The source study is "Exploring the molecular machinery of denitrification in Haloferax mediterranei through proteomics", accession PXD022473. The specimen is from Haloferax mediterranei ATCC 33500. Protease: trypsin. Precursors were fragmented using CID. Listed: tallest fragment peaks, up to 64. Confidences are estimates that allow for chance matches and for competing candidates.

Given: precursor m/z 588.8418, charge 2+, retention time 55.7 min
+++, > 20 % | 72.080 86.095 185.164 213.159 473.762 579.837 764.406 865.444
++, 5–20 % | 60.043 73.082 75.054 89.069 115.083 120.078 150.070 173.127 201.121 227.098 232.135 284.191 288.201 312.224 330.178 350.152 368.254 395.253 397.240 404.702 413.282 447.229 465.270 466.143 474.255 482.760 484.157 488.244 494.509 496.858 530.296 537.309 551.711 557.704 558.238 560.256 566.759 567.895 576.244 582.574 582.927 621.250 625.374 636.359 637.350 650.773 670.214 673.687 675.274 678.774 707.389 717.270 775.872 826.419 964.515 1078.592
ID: VLVTGATGFVGR
ID confidence: 0.90
Alternative assignments: -
Modified residues: none
Elemental formula: C53H89N15O15
Cleavages seen: 5 of 11
Residues whose order the peaks leave open: V1-L2, A6-V10, G11-R12
Fragment ions: y2 232.135, y7 707.389, y8 764.406, y9 865.444, y10 964.515, y10++ 482.760, b2 213.159, b3 312.224, b4 413.282, y10-H2O++ 473.762, y10-NH3++ 474.255, y11-H2O++ 530.296, a2 185.164, precursor-H2O++ 579.837, VT-CO internal 173.127, VT internal 201.121, imm(V) 72.080, imm(L/I) 86.095, imm(F) 120.078